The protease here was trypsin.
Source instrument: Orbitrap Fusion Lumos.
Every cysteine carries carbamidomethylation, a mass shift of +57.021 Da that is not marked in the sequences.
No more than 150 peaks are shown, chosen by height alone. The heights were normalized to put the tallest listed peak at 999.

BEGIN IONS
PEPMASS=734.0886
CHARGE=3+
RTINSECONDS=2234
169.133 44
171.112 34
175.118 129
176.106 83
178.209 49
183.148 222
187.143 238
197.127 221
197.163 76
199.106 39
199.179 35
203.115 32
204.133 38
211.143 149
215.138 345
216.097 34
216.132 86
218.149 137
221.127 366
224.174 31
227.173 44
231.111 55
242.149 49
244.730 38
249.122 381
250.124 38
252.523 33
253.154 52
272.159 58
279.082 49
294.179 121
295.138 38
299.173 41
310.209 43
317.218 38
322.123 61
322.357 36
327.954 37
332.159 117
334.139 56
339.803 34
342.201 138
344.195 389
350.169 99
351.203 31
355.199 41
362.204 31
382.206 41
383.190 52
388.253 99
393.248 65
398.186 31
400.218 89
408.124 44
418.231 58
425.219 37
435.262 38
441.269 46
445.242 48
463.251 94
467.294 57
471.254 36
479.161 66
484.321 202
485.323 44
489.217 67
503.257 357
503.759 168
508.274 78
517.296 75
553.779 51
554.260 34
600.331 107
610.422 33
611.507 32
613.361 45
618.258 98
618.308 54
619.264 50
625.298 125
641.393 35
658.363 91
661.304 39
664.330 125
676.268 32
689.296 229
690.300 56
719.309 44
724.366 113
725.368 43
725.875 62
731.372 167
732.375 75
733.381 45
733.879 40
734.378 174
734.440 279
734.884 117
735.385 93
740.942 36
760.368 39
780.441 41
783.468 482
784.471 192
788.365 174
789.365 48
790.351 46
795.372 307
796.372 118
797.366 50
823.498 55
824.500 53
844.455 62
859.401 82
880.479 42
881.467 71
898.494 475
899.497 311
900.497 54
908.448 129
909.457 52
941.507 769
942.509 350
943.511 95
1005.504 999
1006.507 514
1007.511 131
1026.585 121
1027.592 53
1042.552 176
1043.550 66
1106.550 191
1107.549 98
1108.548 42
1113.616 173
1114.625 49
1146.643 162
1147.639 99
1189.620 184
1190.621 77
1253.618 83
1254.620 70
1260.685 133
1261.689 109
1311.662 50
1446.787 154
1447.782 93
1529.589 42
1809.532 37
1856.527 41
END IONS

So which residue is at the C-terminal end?
R, arginine.

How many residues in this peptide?
20 residues long.

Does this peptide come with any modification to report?
No reportable modification.

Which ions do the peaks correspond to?
y1 +R = 175.118, y4 +PIV = 484.321, y5 +E = 613.361, y7 +GL = 783.468, y8 +D = 898.494, y9 +K = 1026.585, y10 +S = 1113.616, y11 +F = 1260.685, y13 +SV = 1446.787, y14^2 +I = 780.441, b6 = 641.393, y4-NH3 = 467.294, y8-H2O = 880.479, y8-NH3 = 881.467, b2-H2O = 224.174, b8-H2O = 823.498, y4 isotope = 485.323, y7 isotope = 784.471, b8-H2O isotope = 824.500, y8 isotope = 899.497, y8 2nd isotope = 900.497, y9 isotope = 1027.592, y10 isotope = 1114.625, y11 isotope = 1261.689, y13 isotope = 1447.782

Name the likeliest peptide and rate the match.
1. KIQSALISVFSKDGLEPIVR	firm, 99%

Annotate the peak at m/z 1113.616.
The peak at m/z 1113.616 is y10: the last 10 residues (SKDGLEPIVR), charge 1+.